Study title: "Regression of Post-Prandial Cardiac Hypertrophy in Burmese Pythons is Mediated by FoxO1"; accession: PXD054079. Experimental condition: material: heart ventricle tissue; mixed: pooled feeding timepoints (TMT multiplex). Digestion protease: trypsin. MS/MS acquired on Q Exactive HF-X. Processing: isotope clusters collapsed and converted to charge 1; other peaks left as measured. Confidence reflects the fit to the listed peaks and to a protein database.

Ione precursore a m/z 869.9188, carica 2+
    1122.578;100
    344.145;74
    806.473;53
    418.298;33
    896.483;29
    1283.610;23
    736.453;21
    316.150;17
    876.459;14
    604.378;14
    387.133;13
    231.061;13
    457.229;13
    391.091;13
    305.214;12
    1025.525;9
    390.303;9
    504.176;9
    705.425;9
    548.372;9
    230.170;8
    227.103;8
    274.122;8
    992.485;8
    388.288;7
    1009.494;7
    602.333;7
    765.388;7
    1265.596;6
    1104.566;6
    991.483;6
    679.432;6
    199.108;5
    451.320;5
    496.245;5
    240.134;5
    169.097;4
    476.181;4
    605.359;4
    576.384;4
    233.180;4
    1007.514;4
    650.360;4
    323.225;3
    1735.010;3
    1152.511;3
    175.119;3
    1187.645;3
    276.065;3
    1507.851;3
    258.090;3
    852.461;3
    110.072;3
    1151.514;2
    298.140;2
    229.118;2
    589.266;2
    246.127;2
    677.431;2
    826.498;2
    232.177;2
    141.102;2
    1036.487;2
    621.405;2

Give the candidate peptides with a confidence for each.
DDILC(cam)PEC(cam)GK(tmtpro)DI (confidence 99%)

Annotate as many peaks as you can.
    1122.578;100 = y7
    344.145;74 = b3
    806.473;53 = unknown
    418.298;33 = unknown
    896.483;29 = y5
    1283.610;23 = unknown
    736.453;21 = y4
    316.150;17 = a3
    876.459;14 = internal PEC(cam)GK(tmtpro)
    604.378;14 = unknown
    387.133;13 = internal C(cam)PE
    231.061;13 = b2
    457.229;13 = b4
    391.091;13 = unknown
    305.214;12 = tag ion
    1025.525;9 = y6
    390.303;9 = unknown
    504.176;9 = unknown
    705.425;9 = unknown
    548.372;9 = unknown
    230.170;8 = unknown
    227.103;8 = internal PE
    274.122;8 = internal LC(cam)
    992.485;8 = unknown
    388.288;7 = unknown
    1009.494;7 = unknown
    602.333;7 = unknown
    765.388;7 = internal C(cam)GK(tmtpro)D
    1265.596;6 = unknown
    1104.566;6 = y7-H2O
    991.483;6 = internal PEC(cam)GK(tmtpro)D
    679.432;6 = y3
    199.108;5 = internal PE-CO
    451.320;5 = unknown
    496.245;5 = unknown
    240.134;5 = unknown
    169.097;4 = unknown
    476.181;4 = unknown
    605.359;4 = internal GK(tmtpro)D
    576.384;4 = unknown
    233.180;4 = unknown
    1007.514;4 = y6-H2O
    650.360;4 = internal C(cam)GK(tmtpro)
    323.225;3 = unknown
    1735.010;3 = unknown
    1152.511;3 = unknown
    175.119;3 = unknown
    1187.645;3 = unknown
    276.065;3 = unknown
    1507.851;3 = unknown
    258.090;3 = internal C(cam)P
    852.461;3 = unknown
    110.072;3 = unknown
    1151.514;2 = unknown
    298.140;2 = unknown
    229.118;2 = y2-H2O
    589.266;2 = unknown
    246.127;2 = internal LC(cam)-CO
    677.431;2 = unknown
    826.498;2 = unknown
    232.177;2 = unknown
    141.102;2 = unknown
    1036.487;2 = unknown
    621.405;2 = unknown

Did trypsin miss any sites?
1: after K10.

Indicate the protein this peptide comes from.
Four and a half LIM domains protein 2 (FHL2, A0A9F2R1F9), residues 268 to 279.

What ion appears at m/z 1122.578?
At m/z 1122.578: y7, corresponding to the last 7 residues (PECGKDI), charge 1+.

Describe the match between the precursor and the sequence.
-0.4 ppm, based on a calculated m/z of 869.9192.